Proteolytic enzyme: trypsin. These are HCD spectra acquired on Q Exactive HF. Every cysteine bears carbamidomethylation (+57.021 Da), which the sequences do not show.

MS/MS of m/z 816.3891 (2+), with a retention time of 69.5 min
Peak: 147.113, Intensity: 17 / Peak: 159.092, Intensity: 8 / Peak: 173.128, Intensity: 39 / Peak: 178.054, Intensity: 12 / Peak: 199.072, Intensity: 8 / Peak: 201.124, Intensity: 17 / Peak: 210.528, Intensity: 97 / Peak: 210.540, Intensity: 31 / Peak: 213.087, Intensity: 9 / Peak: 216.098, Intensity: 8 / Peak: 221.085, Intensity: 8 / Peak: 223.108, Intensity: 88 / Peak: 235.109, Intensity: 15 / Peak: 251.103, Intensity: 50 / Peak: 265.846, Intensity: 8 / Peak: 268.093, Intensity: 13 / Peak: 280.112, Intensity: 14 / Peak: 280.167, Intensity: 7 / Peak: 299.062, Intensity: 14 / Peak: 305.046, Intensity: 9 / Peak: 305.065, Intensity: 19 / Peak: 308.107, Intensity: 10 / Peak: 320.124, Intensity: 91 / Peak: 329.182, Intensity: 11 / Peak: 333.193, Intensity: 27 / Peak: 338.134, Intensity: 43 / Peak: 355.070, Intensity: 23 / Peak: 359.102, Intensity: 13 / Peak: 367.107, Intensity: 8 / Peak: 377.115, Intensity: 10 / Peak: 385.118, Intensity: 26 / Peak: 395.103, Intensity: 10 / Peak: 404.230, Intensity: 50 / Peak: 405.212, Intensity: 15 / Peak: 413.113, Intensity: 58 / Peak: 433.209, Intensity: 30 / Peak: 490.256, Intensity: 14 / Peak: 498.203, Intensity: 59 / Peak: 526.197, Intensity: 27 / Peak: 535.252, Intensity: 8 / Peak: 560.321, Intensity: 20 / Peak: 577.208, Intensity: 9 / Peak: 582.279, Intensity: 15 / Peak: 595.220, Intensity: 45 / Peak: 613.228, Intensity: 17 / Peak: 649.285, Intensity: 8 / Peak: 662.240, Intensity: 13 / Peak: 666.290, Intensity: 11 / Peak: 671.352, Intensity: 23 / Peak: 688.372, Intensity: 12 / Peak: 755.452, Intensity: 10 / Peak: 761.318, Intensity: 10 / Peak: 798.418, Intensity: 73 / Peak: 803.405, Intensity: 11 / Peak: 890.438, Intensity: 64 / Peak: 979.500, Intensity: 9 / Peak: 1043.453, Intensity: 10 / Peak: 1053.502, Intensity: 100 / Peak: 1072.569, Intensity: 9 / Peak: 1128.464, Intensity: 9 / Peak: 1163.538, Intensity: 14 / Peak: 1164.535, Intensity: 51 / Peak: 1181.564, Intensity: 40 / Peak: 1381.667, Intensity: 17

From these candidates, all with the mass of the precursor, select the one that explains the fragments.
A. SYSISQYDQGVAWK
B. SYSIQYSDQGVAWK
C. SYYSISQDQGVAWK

B
Ion types: b and y; matched: 10 for A, 12 for B and 8 for C.

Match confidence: 99%
Assignments: {"y1": 147.113, "imm(W)": 159.092, "int. SI-CO": 173.128, "int. SI": 201.124, "a2": 223.108, "b2": 251.103, "b3-H2O": 320.124, "int. SIQ": 329.182, "y2": 333.193, "b3": 338.134, "y3": 404.230, "int. IQY": 405.212, "b4-H2O": 433.209, "y5": 560.321, "y10-H2O++": 582.279, "y6-NH3": 671.352, "y6": 688.372, "y7": 803.405, "y8": 890.438, "y9": 1053.502, "y10-NH3": 1164.535, "y10": 1181.564, "y12": 1381.667}